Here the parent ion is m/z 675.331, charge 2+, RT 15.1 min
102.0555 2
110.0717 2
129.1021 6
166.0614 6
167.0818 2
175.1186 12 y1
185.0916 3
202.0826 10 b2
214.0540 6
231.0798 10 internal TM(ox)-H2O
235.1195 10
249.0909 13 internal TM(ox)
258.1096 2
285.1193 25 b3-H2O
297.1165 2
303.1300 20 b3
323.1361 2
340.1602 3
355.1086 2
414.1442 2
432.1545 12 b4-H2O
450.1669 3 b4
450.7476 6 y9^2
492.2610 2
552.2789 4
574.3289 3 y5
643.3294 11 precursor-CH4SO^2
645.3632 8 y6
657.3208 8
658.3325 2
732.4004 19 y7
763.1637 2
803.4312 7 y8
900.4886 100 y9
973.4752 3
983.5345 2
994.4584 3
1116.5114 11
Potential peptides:
  SNTM(ox)PASAATQVR (90%)
Modifications: oxidation on M4
Chemical formula: C53H92N18O21S
Matched intensity: 75%
Bonds covered: 8 of 12
Protein match: Response regulator (MXAN_4461, Q1D3Z1)
Neutral mass: 1348.647 Da

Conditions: Taxon: Myxococcus xanthus DK 1622. Recorded for this sample: strain: DK1622 derivative. Protease: trypsin. Mass spectrometer used: Q Exactive.